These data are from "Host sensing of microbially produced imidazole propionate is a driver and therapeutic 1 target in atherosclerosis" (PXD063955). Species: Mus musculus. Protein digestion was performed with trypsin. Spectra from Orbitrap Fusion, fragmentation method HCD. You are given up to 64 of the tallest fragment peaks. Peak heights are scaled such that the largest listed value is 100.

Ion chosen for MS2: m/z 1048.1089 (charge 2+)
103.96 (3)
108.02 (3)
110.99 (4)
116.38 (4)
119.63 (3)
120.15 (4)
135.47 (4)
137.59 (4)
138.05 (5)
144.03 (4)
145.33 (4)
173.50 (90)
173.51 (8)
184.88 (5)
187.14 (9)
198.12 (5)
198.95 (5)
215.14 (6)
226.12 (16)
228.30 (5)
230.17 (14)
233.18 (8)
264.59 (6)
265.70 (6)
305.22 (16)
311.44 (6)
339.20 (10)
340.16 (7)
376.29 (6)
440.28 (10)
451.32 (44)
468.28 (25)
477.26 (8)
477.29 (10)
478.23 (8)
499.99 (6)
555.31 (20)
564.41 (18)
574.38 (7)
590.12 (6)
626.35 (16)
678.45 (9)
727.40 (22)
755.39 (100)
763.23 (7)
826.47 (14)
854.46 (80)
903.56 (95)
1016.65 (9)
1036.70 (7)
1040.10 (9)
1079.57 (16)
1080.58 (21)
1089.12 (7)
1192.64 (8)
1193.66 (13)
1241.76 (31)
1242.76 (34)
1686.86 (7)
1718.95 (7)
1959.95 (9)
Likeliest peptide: [+304.2071]-YSAEVPQLPQNLK[+304.2071] (prob. 99%)
Molecular formula: C83[13C]14H157N19[15N]4O27 | Calculated mass: 2094.1970 Da | Explained intensity: 65% | Bond coverage: 10 of 12 | Protein's organism: Mus musculus | Observed mass: 2094.203 Da | Order not shown by the fragments: P6-Q7, P9-Q10
Peak assignments: 451.32 = y1 | 564.41 = y2 | 678.45 = y3 | 903.56 = y5 | 1016.65 = y6 | 1241.76 = y8 | 468.28 = b1 | 555.31 = b2 | 626.35 = b3 | 755.39 = b4 | 854.46 = b5 | 1079.57 = b7 | 440.28 = a1 | 727.40 = a4 | 826.47 = a5 | 198.12 = int PQ-28 | 226.12 = int PQ | 339.20 = int PQL | 340.16 = int PQN | 305.22 = intact tag | 1080.58 = b7 13C | 1242.76 = y8 13C